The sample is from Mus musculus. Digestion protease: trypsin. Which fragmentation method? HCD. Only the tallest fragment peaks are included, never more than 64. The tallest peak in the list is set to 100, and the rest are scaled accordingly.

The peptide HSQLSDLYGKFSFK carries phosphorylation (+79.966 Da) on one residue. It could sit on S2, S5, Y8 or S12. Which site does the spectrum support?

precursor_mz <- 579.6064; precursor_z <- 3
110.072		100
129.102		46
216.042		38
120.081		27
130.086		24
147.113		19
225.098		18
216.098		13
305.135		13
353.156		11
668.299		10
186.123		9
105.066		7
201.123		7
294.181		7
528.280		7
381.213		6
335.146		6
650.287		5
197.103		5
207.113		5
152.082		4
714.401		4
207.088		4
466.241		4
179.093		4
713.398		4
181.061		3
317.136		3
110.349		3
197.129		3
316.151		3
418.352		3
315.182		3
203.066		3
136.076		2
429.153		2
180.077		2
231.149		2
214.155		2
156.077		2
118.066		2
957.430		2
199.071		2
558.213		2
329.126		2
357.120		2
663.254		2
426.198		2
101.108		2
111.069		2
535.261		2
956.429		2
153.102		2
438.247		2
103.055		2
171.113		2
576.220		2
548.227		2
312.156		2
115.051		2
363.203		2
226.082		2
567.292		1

Position of the modification: Y8. Written out: HSQLSDLY[Phospho]GKFSFK. The evidence from b6 at 668.299 and y7 at 956.429 fits Y8 and not S5. Compatible with y3 at 381.213, y4 at 528.280 and y6 at 713.398: Y8. Not compatible: S12. Evidence: b2 at 225.098, b3 at 353.156 and b6 at 668.299. Fits Y8. Does not fit S2.

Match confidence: secure
Fragment assignments: 147.113 -> y1, 294.181 -> y2, 381.213 -> y3, 528.280 -> y4, 713.398 -> y6, 956.429 -> y7, 535.261 -> y8(2+), 225.098 -> b2, 353.156 -> b3, 466.241 -> b4, 668.299 -> b6, 129.102 -> y1-H2O, 130.086 -> y1-NH3, 363.203 -> y3-H2O, 207.088 -> b2-H2O, 335.146 -> b3-H2O, 650.287 -> b6-H2O, 197.103 -> a2, 438.247 -> a4, 186.123 -> int GK, 201.123 -> int LS, 203.066 -> int SD, 216.098 -> int SQ, 316.151 -> int LSD, 329.126 -> int LY[Phospho]-CO, 357.120 -> int LY[Phospho], 429.153 -> int Y[Phospho]GK, 576.220 -> int Y[Phospho]GKF, 101.108 -> K immonium, 110.072 -> H immonium, 120.081 -> F immonium, 136.076 -> Y immonium, 216.042 -> Y(ph) immonium